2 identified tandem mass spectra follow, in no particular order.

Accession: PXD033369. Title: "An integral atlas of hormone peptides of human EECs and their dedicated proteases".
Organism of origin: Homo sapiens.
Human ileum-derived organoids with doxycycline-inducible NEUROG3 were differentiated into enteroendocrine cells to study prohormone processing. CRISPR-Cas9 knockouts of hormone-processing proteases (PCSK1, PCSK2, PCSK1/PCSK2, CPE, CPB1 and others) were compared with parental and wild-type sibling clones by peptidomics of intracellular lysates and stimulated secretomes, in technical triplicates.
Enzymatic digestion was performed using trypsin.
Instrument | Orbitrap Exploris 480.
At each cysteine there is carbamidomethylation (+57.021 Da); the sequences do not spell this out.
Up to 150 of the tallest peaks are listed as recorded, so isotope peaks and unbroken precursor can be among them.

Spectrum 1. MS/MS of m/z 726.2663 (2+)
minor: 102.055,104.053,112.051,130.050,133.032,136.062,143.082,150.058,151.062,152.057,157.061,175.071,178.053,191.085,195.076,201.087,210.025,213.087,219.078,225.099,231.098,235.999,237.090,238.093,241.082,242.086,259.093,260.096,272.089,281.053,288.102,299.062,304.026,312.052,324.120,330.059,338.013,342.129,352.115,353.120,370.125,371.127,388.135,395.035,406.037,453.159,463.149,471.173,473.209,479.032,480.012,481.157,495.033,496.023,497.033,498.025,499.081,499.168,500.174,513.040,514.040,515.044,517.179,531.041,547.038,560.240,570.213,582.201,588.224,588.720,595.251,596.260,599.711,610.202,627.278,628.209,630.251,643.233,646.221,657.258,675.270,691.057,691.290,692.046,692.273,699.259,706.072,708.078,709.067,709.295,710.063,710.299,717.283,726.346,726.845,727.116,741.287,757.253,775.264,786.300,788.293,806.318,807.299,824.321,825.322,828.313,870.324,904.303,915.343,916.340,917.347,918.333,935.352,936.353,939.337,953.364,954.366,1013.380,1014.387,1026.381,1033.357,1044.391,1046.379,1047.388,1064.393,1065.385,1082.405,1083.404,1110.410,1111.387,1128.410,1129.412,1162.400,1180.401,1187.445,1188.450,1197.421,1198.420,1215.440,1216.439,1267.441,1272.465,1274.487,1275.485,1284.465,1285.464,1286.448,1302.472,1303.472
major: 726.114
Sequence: EEEEEEEDEER, 0.99
Intensity explained: 14% | Backbone bonds with an ion: 6 of 10 | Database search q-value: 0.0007 | Species: Homo sapiens | Measured neutral mass: 1450.518 Da
What each peak is: a1 at 102.055, a2 at 231.098, b2-H2O at 241.082, b2-H2O isotope at 242.086, b2 at 259.093, b2 isotope at 260.096, b3-H2O at 370.125, b3-H2O isotope at 371.127, b3 at 388.135, b4-H2O at 499.168, b4-H2O isotope at 500.174, b4 at 517.179, y9-H2O²⁺ at 588.224, y9-H2O²⁺ isotope at 588.720, b5-H2O at 628.209, b5 at 646.221, b6-H2O at 757.253, b6 at 775.264, y6-H2O at 788.293, y6 at 806.318, b7 at 904.303, y7-H2O at 917.347, y7-NH3 at 918.333, y7 at 935.352, y7 isotope at 936.353, y8-H2O at 1046.379, y8-NH3 at 1047.388, y8 at 1064.393

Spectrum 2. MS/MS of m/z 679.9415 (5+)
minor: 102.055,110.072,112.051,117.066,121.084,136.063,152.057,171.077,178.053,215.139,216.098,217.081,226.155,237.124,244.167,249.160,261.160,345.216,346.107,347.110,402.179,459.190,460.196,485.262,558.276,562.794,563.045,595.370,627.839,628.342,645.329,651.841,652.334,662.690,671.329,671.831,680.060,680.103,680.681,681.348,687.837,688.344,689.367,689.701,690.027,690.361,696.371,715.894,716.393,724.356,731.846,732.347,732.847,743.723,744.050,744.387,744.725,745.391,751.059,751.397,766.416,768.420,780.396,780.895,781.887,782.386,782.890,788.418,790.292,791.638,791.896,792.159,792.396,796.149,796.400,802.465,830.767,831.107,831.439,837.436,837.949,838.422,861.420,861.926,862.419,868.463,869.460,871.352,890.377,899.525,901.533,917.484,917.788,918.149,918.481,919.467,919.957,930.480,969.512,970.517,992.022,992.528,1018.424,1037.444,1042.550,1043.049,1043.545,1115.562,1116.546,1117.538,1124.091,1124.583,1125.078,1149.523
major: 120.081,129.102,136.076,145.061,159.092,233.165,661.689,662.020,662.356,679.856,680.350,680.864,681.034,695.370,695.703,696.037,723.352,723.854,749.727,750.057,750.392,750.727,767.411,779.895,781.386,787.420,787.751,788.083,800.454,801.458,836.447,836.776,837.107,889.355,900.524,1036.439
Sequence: SGAWDESGVFIYTTSNHIKYAVTTGDHGIIR, 0.99
Intensity explained: 54% | Backbone bonds with an ion: 16 of 30 | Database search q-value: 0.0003 | Species: Homo sapiens | Measured neutral mass: 3394.671 Da
What each peak is: imm(E) at 102.055, imm(H) at 110.072, a2 at 117.066, imm(F) at 120.081, imm(F) isotope at 121.084, imm(Y) at 136.076, b2 at 145.061, imm(W) at 159.092, b3 at 216.098, internal ES at 217.081, internal FI-CO at 233.165, internal FI at 261.160, b4 at 402.179, y9²⁺ at 485.262, y5 at 595.370, y12²⁺ at 651.841, y18³⁺ at 661.689, y18³⁺ isotope at 662.020, y18³⁺ 2nd isotope at 662.356, y18³⁺ 3rd isotope at 662.690, y19³⁺ at 695.370, y19³⁺ isotope at 695.703, y19³⁺ 2nd isotope at 696.037, y19³⁺ 3rd isotope at 696.371, y13²⁺ at 715.894, y13²⁺ isotope at 716.393, y20³⁺ at 749.727, y20³⁺ isotope at 750.057, y20³⁺ 2nd isotope at 750.392, y20³⁺ 3rd isotope at 750.727, y7 at 767.411, y7 isotope at 768.420, y21³⁺ at 787.420, y21³⁺ isotope at 787.751, y21³⁺ 2nd isotope at 788.083, y21³⁺ 3rd isotope at 788.418, b8 at 790.292, y22³⁺ at 836.447, y22³⁺ isotope at 836.776, y22³⁺ 2nd isotope at 837.107, y22³⁺ 3rd isotope at 837.436, y8 at 868.463, y8 isotope at 869.460, b9-H2O at 871.352, y25³⁺ at 917.484, y9 at 969.512, y9 isotope at 970.517, y18²⁺ at 992.022, y18²⁺ isotope at 992.528, b10-H2O at 1018.424, b10 at 1036.439, b10 isotope at 1037.444, y19²⁺ at 1042.550, y19²⁺ isotope at 1043.049, y19²⁺ 2nd isotope at 1043.545, y20-NH3²⁺ at 1115.562, y20²⁺ at 1124.091, b11 at 1149.523